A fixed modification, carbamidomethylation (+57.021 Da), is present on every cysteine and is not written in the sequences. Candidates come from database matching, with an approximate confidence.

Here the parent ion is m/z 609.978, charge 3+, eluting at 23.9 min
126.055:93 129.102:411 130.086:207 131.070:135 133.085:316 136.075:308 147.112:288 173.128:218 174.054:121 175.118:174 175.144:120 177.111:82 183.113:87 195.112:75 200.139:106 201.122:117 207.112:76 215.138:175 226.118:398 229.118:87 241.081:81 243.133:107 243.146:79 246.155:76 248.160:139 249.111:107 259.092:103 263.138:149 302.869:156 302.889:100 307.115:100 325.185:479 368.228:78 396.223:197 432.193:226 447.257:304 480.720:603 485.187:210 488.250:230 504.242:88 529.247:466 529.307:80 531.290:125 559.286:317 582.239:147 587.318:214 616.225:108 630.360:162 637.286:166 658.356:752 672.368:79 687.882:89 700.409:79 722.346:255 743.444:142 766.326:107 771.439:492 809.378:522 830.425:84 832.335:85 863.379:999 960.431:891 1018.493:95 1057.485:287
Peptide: APQVYVLPPPEEEMTK 0.99
Modifications: none
Molecular formula: C83H130N18O26S
Matched intensity: 69%
Backbone bonds with an ion: 11 of 15
Observed mass: 1826.912 Da
Assigned peaks:
  129.102 y(1)-H2O+
  130.086 y(1)-NH3+
  136.075 imm. Y
  147.112 y(1)+
  195.112 internal-PP
  226.118 internal-PQ
  241.081 internal-EE-H2O
  248.160 y(2)+
  259.092 internal-EE
  263.138 internal-VY
  325.185 internal-PQV
  368.228 a(4)+
  396.223 b(4)+
  432.193 y(7)++
  480.720 y(8)++
  485.187 internal-PEEE
  488.250 internal-PQVY
  529.247 y(9)++
  531.290 a(5)+
  559.286 b(5)+
  582.239 internal-PPEEE
  587.318 internal-PQVYV
  616.225 internal-PEEEM
  630.360 a(6)+
  637.286 y(5)+
  658.356 b(6)+
  743.444 a(7)+
  766.326 y(6)+
  771.439 b(7)+
  830.425 y(14)++
  863.379 y(7)+
  960.431 y(8)+
  1057.485 y(9)+

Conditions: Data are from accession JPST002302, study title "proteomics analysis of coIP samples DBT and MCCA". Species of origin: Mus musculus. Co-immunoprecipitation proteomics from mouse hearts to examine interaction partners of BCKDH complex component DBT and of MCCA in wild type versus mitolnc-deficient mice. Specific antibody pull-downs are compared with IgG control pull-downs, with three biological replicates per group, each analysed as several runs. Conditions of this sample: treatment: anti-MCCA antibody pull-down. enzyme=trypsin. MS instrument: Q Exactive | fragmentation: HCD.